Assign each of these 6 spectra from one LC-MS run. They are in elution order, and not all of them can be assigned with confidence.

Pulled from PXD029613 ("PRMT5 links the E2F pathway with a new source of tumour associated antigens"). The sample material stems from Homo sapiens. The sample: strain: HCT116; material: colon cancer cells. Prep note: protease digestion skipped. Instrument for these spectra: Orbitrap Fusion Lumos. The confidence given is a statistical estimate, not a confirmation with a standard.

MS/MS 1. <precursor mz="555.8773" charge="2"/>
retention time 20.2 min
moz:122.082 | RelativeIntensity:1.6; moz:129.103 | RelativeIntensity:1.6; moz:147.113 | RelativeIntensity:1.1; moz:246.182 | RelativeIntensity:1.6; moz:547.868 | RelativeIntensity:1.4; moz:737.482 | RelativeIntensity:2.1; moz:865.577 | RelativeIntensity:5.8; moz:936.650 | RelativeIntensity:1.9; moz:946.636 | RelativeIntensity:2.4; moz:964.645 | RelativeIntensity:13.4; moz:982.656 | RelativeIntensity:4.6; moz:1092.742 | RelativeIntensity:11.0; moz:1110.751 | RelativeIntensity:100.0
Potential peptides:
* NLRPKKKVK | 0.90
Matched peaks:
moz:122.082 | RelativeIntensity:1.6 | ann:unknown; moz:129.103 | RelativeIntensity:1.6 | ann:y1-H2O; moz:147.113 | RelativeIntensity:1.1 | ann:y1; moz:246.182 | RelativeIntensity:1.6 | ann:y2; moz:547.868 | RelativeIntensity:1.4 | ann:unknown; moz:737.482 | RelativeIntensity:2.1 | ann:b6; moz:865.577 | RelativeIntensity:5.8 | ann:b7; moz:936.650 | RelativeIntensity:1.9 | ann:a8; moz:946.636 | RelativeIntensity:2.4 | ann:b8-H2O; moz:964.645 | RelativeIntensity:13.4 | ann:b8; moz:982.656 | RelativeIntensity:4.6 | ann:unknown; moz:1092.742 | RelativeIntensity:11.0 | ann:unknown; moz:1110.751 | RelativeIntensity:100.0 | ann:parent

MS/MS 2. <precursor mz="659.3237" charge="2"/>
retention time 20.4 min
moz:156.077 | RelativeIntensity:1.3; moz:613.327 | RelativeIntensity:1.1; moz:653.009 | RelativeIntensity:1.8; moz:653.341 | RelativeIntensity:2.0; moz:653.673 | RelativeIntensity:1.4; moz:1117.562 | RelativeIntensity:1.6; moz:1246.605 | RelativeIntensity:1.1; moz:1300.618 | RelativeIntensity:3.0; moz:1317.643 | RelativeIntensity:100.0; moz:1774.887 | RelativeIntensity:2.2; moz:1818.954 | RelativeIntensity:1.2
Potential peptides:
* AEEEEREKRAA | 0.60
Matched peaks:
moz:156.077 | RelativeIntensity:1.3 | ann:unknown; moz:613.327 | RelativeIntensity:1.1 | ann:unknown; moz:653.009 | RelativeIntensity:1.8 | ann:unknown; moz:653.341 | RelativeIntensity:2.0 | ann:unknown; moz:653.673 | RelativeIntensity:1.4 | ann:unknown; moz:1117.562 | RelativeIntensity:1.6 | ann:y9; moz:1246.605 | RelativeIntensity:1.1 | ann:y10; moz:1300.618 | RelativeIntensity:3.0 | ann:unknown; moz:1317.643 | RelativeIntensity:100.0 | ann:parent; moz:1774.887 | RelativeIntensity:2.2 | ann:unknown; moz:1818.954 | RelativeIntensity:1.2 | ann:unknown

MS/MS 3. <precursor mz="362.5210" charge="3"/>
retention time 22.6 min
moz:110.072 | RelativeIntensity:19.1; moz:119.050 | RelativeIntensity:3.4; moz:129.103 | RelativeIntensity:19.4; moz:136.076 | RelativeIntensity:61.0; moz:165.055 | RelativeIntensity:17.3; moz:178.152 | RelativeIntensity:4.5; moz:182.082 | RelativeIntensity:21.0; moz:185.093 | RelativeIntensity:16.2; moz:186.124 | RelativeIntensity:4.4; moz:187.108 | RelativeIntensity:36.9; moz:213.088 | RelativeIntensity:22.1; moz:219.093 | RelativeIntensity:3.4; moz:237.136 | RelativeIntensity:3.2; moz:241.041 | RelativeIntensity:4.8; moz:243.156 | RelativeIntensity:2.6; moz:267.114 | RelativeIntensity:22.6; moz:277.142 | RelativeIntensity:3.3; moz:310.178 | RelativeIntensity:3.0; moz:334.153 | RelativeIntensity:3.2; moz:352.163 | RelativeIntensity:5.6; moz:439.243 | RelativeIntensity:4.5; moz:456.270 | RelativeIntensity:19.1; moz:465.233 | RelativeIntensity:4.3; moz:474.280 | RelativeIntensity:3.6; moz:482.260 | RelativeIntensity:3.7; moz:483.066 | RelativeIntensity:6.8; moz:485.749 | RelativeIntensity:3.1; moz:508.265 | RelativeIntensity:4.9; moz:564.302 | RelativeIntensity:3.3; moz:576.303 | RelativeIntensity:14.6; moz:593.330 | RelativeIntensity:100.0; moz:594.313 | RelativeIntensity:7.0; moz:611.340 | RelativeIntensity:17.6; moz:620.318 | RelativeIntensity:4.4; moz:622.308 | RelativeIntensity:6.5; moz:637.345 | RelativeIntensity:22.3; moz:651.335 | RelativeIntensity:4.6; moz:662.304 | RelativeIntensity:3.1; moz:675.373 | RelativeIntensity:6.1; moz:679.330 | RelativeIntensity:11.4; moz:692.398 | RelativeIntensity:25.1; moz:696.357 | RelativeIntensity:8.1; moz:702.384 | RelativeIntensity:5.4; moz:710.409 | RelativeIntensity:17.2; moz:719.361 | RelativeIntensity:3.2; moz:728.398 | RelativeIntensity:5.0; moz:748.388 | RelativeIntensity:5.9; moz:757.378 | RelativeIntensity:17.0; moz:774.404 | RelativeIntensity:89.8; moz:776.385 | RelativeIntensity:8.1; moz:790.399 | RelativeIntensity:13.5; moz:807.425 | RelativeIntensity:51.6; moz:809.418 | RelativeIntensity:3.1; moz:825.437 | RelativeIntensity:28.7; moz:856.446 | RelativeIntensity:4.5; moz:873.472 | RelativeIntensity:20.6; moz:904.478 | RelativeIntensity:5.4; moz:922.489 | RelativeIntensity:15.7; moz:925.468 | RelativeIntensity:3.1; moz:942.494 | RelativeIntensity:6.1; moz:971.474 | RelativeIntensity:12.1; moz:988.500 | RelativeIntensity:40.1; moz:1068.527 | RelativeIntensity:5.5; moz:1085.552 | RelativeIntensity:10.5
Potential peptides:
* PDVHRNGKY | 0.99
Matched peaks:
moz:110.072 | RelativeIntensity:19.1 | ann:Imm-H; moz:119.050 | RelativeIntensity:3.4 | ann:unknown; moz:129.103 | RelativeIntensity:19.4 | ann:unknown; moz:136.076 | RelativeIntensity:61.0 | ann:Imm-Y; moz:165.055 | RelativeIntensity:17.3 | ann:unknown; moz:178.152 | RelativeIntensity:4.5 | ann:unknown; moz:182.082 | RelativeIntensity:21.0 | ann:y1; moz:185.093 | RelativeIntensity:16.2 | ann:a2; moz:186.124 | RelativeIntensity:4.4 | ann:unknown; moz:187.108 | RelativeIntensity:36.9 | ann:unknown; moz:213.088 | RelativeIntensity:22.1 | ann:b2; moz:219.093 | RelativeIntensity:3.4 | ann:unknown; moz:237.136 | RelativeIntensity:3.2 | ann:unknown; moz:241.041 | RelativeIntensity:4.8 | ann:unknown; moz:243.156 | RelativeIntensity:2.6 | ann:unknown; moz:267.114 | RelativeIntensity:22.6 | ann:unknown; moz:277.142 | RelativeIntensity:3.3 | ann:unknown; moz:310.178 | RelativeIntensity:3.0 | ann:y2; moz:334.153 | RelativeIntensity:3.2 | ann:unknown; moz:352.163 | RelativeIntensity:5.6 | ann:int DVH; moz:439.243 | RelativeIntensity:4.5 | ann:unknown; moz:456.270 | RelativeIntensity:19.1 | ann:int RNGK; moz:465.233 | RelativeIntensity:4.3 | ann:int HRNG; moz:474.280 | RelativeIntensity:3.6 | ann:unknown; moz:482.260 | RelativeIntensity:3.7 | ann:unknown; moz:483.066 | RelativeIntensity:6.8 | ann:unknown; moz:485.749 | RelativeIntensity:3.1 | ann:y8-H2O++; moz:508.265 | RelativeIntensity:4.9 | ann:int DVHR; moz:564.302 | RelativeIntensity:3.3 | ann:unknown; moz:576.303 | RelativeIntensity:14.6 | ann:unknown; moz:593.330 | RelativeIntensity:100.0 | ann:unknown; moz:594.313 | RelativeIntensity:7.0 | ann:unknown; moz:611.340 | RelativeIntensity:17.6 | ann:unknown; moz:620.318 | RelativeIntensity:4.4 | ann:y5-NH3; moz:622.308 | RelativeIntensity:6.5 | ann:unknown; moz:637.345 | RelativeIntensity:22.3 | ann:y5; moz:651.335 | RelativeIntensity:4.6 | ann:unknown; moz:662.304 | RelativeIntensity:3.1 | ann:unknown; moz:675.373 | RelativeIntensity:6.1 | ann:unknown; moz:679.330 | RelativeIntensity:11.4 | ann:unknown; moz:692.398 | RelativeIntensity:25.1 | ann:unknown; moz:696.357 | RelativeIntensity:8.1 | ann:unknown; moz:702.384 | RelativeIntensity:5.4 | ann:unknown; moz:710.409 | RelativeIntensity:17.2 | ann:unknown; moz:719.361 | RelativeIntensity:3.2 | ann:b6; moz:728.398 | RelativeIntensity:5.0 | ann:unknown; moz:748.388 | RelativeIntensity:5.9 | ann:a7; moz:757.378 | RelativeIntensity:17.0 | ann:y6-NH3; moz:774.404 | RelativeIntensity:89.8 | ann:y6; moz:776.385 | RelativeIntensity:8.1 | ann:b7; moz:790.399 | RelativeIntensity:13.5 | ann:unknown; moz:807.425 | RelativeIntensity:51.6 | ann:unknown; moz:809.418 | RelativeIntensity:3.1 | ann:unknown; moz:825.437 | RelativeIntensity:28.7 | ann:unknown; moz:856.446 | RelativeIntensity:4.5 | ann:y7-NH3; moz:873.472 | RelativeIntensity:20.6 | ann:y7; moz:904.478 | RelativeIntensity:5.4 | ann:b8; moz:922.489 | RelativeIntensity:15.7 | ann:unknown; moz:925.468 | RelativeIntensity:3.1 | ann:unknown; moz:942.494 | RelativeIntensity:6.1 | ann:unknown; moz:971.474 | RelativeIntensity:12.1 | ann:y8-NH3; moz:988.500 | RelativeIntensity:40.1 | ann:y8; moz:1068.527 | RelativeIntensity:5.5 | ann:unknown; moz:1085.552 | RelativeIntensity:10.5 | ann:parent

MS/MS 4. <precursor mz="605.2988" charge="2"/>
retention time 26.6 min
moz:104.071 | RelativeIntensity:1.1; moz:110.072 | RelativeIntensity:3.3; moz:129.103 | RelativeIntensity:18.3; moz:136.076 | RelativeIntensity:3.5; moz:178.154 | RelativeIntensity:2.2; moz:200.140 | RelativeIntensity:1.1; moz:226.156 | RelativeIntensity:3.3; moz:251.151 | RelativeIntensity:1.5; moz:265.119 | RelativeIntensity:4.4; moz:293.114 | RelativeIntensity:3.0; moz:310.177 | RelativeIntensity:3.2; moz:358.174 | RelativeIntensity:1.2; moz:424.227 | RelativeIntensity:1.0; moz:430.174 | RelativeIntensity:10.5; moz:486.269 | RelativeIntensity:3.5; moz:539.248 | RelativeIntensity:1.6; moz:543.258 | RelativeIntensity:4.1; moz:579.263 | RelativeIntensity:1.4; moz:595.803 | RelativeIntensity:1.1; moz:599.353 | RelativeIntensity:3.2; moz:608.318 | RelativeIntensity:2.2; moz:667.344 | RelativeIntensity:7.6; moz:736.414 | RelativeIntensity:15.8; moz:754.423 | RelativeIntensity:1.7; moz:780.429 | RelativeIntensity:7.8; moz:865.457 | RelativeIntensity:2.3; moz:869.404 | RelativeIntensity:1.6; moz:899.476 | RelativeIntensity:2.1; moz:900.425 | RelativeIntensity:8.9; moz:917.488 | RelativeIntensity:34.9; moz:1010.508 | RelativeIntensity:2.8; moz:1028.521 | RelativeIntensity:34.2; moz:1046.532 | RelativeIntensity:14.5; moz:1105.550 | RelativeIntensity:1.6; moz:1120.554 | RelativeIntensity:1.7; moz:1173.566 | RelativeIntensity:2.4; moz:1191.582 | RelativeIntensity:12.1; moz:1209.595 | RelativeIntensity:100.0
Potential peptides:
* YEHIKNDKY | 0.99
Matched peaks:
moz:104.071 | RelativeIntensity:1.1 | ann:unknown; moz:110.072 | RelativeIntensity:3.3 | ann:Imm-H; moz:129.103 | RelativeIntensity:18.3 | ann:unknown; moz:136.076 | RelativeIntensity:3.5 | ann:Imm-Y; moz:178.154 | RelativeIntensity:2.2 | ann:unknown; moz:200.140 | RelativeIntensity:1.1 | ann:unknown; moz:226.156 | RelativeIntensity:3.3 | ann:unknown; moz:251.151 | RelativeIntensity:1.5 | ann:int HI; moz:265.119 | RelativeIntensity:4.4 | ann:a2; moz:293.114 | RelativeIntensity:3.0 | ann:b2; moz:310.177 | RelativeIntensity:3.2 | ann:y2; moz:358.174 | RelativeIntensity:1.2 | ann:int KND; moz:424.227 | RelativeIntensity:1.0 | ann:unknown; moz:430.174 | RelativeIntensity:10.5 | ann:b3; moz:486.269 | RelativeIntensity:3.5 | ann:int KNDK; moz:539.248 | RelativeIntensity:1.6 | ann:y4; moz:543.258 | RelativeIntensity:4.1 | ann:b4; moz:579.263 | RelativeIntensity:1.4 | ann:unknown; moz:595.803 | RelativeIntensity:1.1 | ann:unknown; moz:599.353 | RelativeIntensity:3.2 | ann:unknown; moz:608.318 | RelativeIntensity:2.2 | ann:unknown; moz:667.344 | RelativeIntensity:7.6 | ann:y5; moz:736.414 | RelativeIntensity:15.8 | ann:unknown; moz:754.423 | RelativeIntensity:1.7 | ann:unknown; moz:780.429 | RelativeIntensity:7.8 | ann:y6; moz:865.457 | RelativeIntensity:2.3 | ann:unknown; moz:869.404 | RelativeIntensity:1.6 | ann:unknown; moz:899.476 | RelativeIntensity:2.1 | ann:y7-H2O; moz:900.425 | RelativeIntensity:8.9 | ann:b7; moz:917.488 | RelativeIntensity:34.9 | ann:y7; moz:1010.508 | RelativeIntensity:2.8 | ann:b8-H2O; moz:1028.521 | RelativeIntensity:34.2 | ann:b8; moz:1046.532 | RelativeIntensity:14.5 | ann:y8; moz:1105.550 | RelativeIntensity:1.6 | ann:unknown; moz:1120.554 | RelativeIntensity:1.7 | ann:unknown; moz:1173.566 | RelativeIntensity:2.4 | ann:unknown; moz:1191.582 | RelativeIntensity:12.1 | ann:unknown; moz:1209.595 | RelativeIntensity:100.0 | ann:parent

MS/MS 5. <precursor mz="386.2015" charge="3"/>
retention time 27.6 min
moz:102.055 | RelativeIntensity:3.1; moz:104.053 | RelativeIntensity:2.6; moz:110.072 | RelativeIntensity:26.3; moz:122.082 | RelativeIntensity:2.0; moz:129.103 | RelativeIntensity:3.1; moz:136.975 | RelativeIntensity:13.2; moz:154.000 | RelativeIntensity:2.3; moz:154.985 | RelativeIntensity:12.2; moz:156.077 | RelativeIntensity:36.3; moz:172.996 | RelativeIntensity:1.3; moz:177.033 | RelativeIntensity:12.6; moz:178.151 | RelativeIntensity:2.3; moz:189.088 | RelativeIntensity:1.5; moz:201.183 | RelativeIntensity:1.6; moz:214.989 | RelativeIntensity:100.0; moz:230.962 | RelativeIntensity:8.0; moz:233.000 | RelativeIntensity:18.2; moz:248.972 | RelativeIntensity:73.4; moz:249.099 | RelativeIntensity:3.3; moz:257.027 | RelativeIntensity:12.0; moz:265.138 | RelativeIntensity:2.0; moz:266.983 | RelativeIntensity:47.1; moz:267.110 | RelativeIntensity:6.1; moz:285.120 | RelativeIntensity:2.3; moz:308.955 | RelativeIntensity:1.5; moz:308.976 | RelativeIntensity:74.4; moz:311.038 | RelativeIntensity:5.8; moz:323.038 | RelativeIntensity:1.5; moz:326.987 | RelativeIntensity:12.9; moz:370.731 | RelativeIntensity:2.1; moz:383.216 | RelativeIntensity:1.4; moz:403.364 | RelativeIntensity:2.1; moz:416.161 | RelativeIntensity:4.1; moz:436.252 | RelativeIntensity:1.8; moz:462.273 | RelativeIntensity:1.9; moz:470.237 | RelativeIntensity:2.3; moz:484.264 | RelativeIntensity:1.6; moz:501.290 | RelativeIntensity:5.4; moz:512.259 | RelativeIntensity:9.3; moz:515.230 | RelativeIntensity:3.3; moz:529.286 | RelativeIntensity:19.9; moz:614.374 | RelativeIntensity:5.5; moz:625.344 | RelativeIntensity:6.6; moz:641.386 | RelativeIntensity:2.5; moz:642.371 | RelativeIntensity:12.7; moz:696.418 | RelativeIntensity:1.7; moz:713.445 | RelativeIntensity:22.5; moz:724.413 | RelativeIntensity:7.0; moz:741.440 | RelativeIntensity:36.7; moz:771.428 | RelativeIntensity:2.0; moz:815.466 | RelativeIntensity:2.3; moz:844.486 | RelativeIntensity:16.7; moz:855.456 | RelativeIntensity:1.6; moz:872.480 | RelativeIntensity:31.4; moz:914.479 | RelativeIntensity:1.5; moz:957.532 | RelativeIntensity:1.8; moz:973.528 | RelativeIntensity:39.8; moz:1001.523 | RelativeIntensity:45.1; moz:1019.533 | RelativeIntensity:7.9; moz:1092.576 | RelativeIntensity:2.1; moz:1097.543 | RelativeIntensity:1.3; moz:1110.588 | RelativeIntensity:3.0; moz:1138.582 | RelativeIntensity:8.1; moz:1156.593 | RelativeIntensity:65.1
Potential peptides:
* RRSEIVMEH | 0.99
Matched peaks:
moz:102.055 | RelativeIntensity:3.1 | ann:Imm-E; moz:104.053 | RelativeIntensity:2.6 | ann:Imm-M; moz:110.072 | RelativeIntensity:26.3 | ann:Imm-H; moz:122.082 | RelativeIntensity:2.0 | ann:unknown; moz:129.103 | RelativeIntensity:3.1 | ann:unknown; moz:136.975 | RelativeIntensity:13.2 | ann:unknown; moz:154.000 | RelativeIntensity:2.3 | ann:unknown; moz:154.985 | RelativeIntensity:12.2 | ann:unknown; moz:156.077 | RelativeIntensity:36.3 | ann:y1; moz:172.996 | RelativeIntensity:1.3 | ann:unknown; moz:177.033 | RelativeIntensity:12.6 | ann:unknown; moz:178.151 | RelativeIntensity:2.3 | ann:unknown; moz:189.088 | RelativeIntensity:1.5 | ann:unknown; moz:201.183 | RelativeIntensity:1.6 | ann:unknown; moz:214.989 | RelativeIntensity:100.0 | ann:unknown; moz:230.962 | RelativeIntensity:8.0 | ann:unknown; moz:233.000 | RelativeIntensity:18.2 | ann:unknown; moz:248.972 | RelativeIntensity:73.4 | ann:unknown; moz:249.099 | RelativeIntensity:3.3 | ann:unknown; moz:257.027 | RelativeIntensity:12.0 | ann:unknown; moz:265.138 | RelativeIntensity:2.0 | ann:unknown; moz:266.983 | RelativeIntensity:47.1 | ann:unknown; moz:267.110 | RelativeIntensity:6.1 | ann:y2-H2O; moz:285.120 | RelativeIntensity:2.3 | ann:y2; moz:308.955 | RelativeIntensity:1.5 | ann:unknown; moz:308.976 | RelativeIntensity:74.4 | ann:unknown; moz:311.038 | RelativeIntensity:5.8 | ann:unknown; moz:323.038 | RelativeIntensity:1.5 | ann:unknown; moz:326.987 | RelativeIntensity:12.9 | ann:unknown; moz:370.731 | RelativeIntensity:2.1 | ann:unknown; moz:383.216 | RelativeIntensity:1.4 | ann:b3-NH3; moz:403.364 | RelativeIntensity:2.1 | ann:unknown; moz:416.161 | RelativeIntensity:4.1 | ann:y3; moz:436.252 | RelativeIntensity:1.8 | ann:unknown; moz:462.273 | RelativeIntensity:1.9 | ann:unknown; moz:470.237 | RelativeIntensity:2.3 | ann:unknown; moz:484.264 | RelativeIntensity:1.6 | ann:unknown; moz:501.290 | RelativeIntensity:5.4 | ann:a4; moz:512.259 | RelativeIntensity:9.3 | ann:b4-NH3; moz:515.230 | RelativeIntensity:3.3 | ann:y4; moz:529.286 | RelativeIntensity:19.9 | ann:b4; moz:614.374 | RelativeIntensity:5.5 | ann:a5; moz:625.344 | RelativeIntensity:6.6 | ann:b5-NH3; moz:641.386 | RelativeIntensity:2.5 | ann:unknown; moz:642.371 | RelativeIntensity:12.7 | ann:b5; moz:696.418 | RelativeIntensity:1.7 | ann:unknown; moz:713.445 | RelativeIntensity:22.5 | ann:a6; moz:724.413 | RelativeIntensity:7.0 | ann:b6-NH3; moz:741.440 | RelativeIntensity:36.7 | ann:b6; moz:771.428 | RelativeIntensity:2.0 | ann:unknown; moz:815.466 | RelativeIntensity:2.3 | ann:unknown; moz:844.486 | RelativeIntensity:16.7 | ann:a7; moz:855.456 | RelativeIntensity:1.6 | ann:b7-NH3; moz:872.480 | RelativeIntensity:31.4 | ann:b7; moz:914.479 | RelativeIntensity:1.5 | ann:unknown; moz:957.532 | RelativeIntensity:1.8 | ann:unknown; moz:973.528 | RelativeIntensity:39.8 | ann:a8; moz:1001.523 | RelativeIntensity:45.1 | ann:b8; moz:1019.533 | RelativeIntensity:7.9 | ann:unknown; moz:1092.576 | RelativeIntensity:2.1 | ann:unknown; moz:1097.543 | RelativeIntensity:1.3 | ann:unknown; moz:1110.588 | RelativeIntensity:3.0 | ann:unknown; moz:1138.582 | RelativeIntensity:8.1 | ann:unknown; moz:1156.593 | RelativeIntensity:65.1 | ann:parent

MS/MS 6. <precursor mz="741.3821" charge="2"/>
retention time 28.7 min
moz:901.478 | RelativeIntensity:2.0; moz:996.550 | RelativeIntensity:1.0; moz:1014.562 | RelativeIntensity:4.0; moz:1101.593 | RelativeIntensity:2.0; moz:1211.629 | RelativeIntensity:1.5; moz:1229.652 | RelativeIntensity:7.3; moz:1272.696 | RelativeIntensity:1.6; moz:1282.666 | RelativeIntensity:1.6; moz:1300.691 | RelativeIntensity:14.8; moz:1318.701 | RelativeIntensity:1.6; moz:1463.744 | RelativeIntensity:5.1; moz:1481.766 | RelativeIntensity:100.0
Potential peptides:
* RTEKEEKLSQAY | 0.90
Matched peaks:
moz:901.478 | RelativeIntensity:2.0 | ann:b7; moz:996.550 | RelativeIntensity:1.0 | ann:b8-H2O; moz:1014.562 | RelativeIntensity:4.0 | ann:b8; moz:1101.593 | RelativeIntensity:2.0 | ann:b9; moz:1211.629 | RelativeIntensity:1.5 | ann:unknown; moz:1229.652 | RelativeIntensity:7.3 | ann:b10; moz:1272.696 | RelativeIntensity:1.6 | ann:a11; moz:1282.666 | RelativeIntensity:1.6 | ann:unknown; moz:1300.691 | RelativeIntensity:14.8 | ann:b11; moz:1318.701 | RelativeIntensity:1.6 | ann:unknown; moz:1463.744 | RelativeIntensity:5.1 | ann:unknown; moz:1481.766 | RelativeIntensity:100.0 | ann:parent